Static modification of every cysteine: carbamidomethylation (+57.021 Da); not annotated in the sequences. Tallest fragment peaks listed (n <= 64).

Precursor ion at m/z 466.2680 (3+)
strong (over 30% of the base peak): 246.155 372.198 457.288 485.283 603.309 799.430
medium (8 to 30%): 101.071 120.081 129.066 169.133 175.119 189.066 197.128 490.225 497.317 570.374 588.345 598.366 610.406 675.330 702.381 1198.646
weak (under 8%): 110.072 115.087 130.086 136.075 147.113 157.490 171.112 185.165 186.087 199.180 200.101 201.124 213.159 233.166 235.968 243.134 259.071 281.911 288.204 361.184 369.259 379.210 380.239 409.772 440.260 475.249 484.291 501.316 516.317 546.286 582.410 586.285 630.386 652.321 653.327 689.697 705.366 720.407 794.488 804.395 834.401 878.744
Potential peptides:
  RTNIIPVIEDAR: 65%
  RTNIIPVLEDAR: 30%
Neutral mass: 1395.782 Da
Assignments for the leading candidate: 169.133 internal PV-CO; 175.119 y1; 185.165 internal VI-CO; 197.128 internal PV; 213.159 internal VI; 243.134 internal IE; 246.155 y2; 361.184 y3; 372.198 b3; 457.288 a4; 485.283 b4; 490.225 y4; 570.374 a5; 586.285 y5-NH3; 598.366 b5; 603.309 y5; 702.381 y6; 794.488 b7; 799.430 y7

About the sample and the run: Species sampled: Rattus norvegicus. The enzyme used for digestion was trypsin. Data acquired on Q Exactive.